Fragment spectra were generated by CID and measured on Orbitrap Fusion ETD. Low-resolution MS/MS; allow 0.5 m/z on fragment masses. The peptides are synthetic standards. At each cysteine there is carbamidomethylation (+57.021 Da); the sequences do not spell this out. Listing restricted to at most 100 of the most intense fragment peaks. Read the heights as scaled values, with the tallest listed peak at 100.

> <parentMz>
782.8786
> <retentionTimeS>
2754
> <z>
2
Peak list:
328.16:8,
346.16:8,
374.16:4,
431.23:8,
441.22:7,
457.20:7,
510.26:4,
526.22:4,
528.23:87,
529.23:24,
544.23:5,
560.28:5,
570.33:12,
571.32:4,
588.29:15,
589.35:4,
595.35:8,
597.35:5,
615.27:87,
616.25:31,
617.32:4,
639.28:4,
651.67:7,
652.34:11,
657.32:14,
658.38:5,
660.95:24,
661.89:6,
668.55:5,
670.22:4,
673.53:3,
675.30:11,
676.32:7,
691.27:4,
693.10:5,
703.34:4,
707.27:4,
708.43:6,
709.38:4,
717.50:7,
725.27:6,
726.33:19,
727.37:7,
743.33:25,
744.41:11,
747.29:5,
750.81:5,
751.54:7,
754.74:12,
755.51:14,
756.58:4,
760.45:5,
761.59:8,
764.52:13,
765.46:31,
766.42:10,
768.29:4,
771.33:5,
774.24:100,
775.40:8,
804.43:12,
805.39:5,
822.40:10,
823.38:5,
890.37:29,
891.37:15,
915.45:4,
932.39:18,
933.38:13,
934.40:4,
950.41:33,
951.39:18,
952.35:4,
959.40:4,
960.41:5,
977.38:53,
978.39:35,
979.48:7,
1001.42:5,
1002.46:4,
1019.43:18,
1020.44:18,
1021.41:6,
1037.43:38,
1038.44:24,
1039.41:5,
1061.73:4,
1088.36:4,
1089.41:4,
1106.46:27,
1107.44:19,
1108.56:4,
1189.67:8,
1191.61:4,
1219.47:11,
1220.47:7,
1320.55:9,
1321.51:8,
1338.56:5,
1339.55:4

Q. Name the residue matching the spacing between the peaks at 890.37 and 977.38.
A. The step is 87.01; serine (S) has residue mass 87.03 and matches it.

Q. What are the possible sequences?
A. {"MLTLESFQSPGFAH": "high"}

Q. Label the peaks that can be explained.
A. 328.16 [b3-H2O], 346.16 [b3], 374.16 [y3], 441.22 [b4-H2O], 510.26 [y5-H2O], 528.23 [y5], 529.23 [y5 isotope], 560.28 [a5], 570.33 [b5-H2O], 571.32 [b5-H2O isotope], 588.29 [b5], 589.35 [b5 isotope], 615.27 [y6], 616.25 [y6 isotope], 657.32 [b6-H2O], 658.38 [b6-H2O isotope], 660.95 [y12++], 675.30 [b6], 676.32 [b6 isotope], 725.27 [y7-H2O], 726.33 [y7-NH3], 727.37 [y7-NH3 isotope], 743.33 [y7], 744.41 [y7 isotope], 774.24 [parent-H2O++], 804.43 [b7-H2O], 805.39 [b7-H2O isotope], 822.40 [b7], 823.38 [b7 isotope], 890.37 [y8], 891.37 [y8 isotope], 932.39 [b8-H2O], 950.41 [b8], 951.39 [b8 isotope], 959.40 [y9-H2O], 960.41 [y9-NH3], 977.38 [y9], 978.39 [y9 isotope], 1019.43 [b9-H2O], 1020.44 [b9-NH3], 1021.41 [b9-NH3 isotope], 1037.43 [b9], 1038.44 [b9 isotope], 1088.36 [y10-H2O], 1089.41 [y10-NH3], 1106.46 [y10], 1107.44 [y10 isotope], 1191.61 [b11], 1219.47 [y11], 1220.47 [y11 isotope], 1320.55 [y12], 1321.51 [y12 isotope], 1338.56 [b12], 1339.55 [b12 isotope]

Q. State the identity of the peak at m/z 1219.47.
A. m/z 1219.47 is due to y11, that is, the last 11 residues (LESFQSPGFAH), charge 1+.